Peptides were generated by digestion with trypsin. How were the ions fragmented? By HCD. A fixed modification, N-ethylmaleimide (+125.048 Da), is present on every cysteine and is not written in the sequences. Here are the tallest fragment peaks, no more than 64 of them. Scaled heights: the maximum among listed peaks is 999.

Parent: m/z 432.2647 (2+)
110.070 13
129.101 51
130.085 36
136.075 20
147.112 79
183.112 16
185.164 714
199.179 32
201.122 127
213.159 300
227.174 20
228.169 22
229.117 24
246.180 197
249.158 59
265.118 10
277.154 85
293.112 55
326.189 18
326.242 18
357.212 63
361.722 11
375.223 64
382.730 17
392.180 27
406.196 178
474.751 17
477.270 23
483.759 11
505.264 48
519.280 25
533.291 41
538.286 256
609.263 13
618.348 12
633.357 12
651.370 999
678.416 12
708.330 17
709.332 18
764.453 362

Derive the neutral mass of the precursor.
Subtract 1.00728 from the m/z and multiply the result by 2: 862.515 Da.

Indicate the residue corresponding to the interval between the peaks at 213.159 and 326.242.
It works out to 113.083, which fits leucine or isoleucine (L/I) (residue mass 113.084).

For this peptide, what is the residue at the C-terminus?
Lysine (K).

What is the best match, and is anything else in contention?
- VLLYEVK [confident]

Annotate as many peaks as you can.
129.101 y1-H2O; 130.085 y1-NH3; 136.075 immonium Y; 147.112 y1; 185.164 a2; 199.179 int(LL-CO); 201.122 int(EV-CO); 213.159 b2; 227.174 int(LL); 228.169 y2-H2O; 229.117 int(EV); 246.180 y2; 249.158 int(LY-CO); 265.118 int(YE-CO); 277.154 int(LY); 293.112 int(YE); 326.189 y5 2+; 326.242 b3; 357.212 y3-H2O; 375.223 y3; 382.730 y6 2+; 392.180 int(YEV); 406.196 int(LYE); 505.264 int(LYEV); 519.280 int(LLYE); 538.286 y4; 618.348 b5; 633.357 y5-H2O; 651.370 y5; 764.453 y6

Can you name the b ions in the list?
b2, b3 and b5.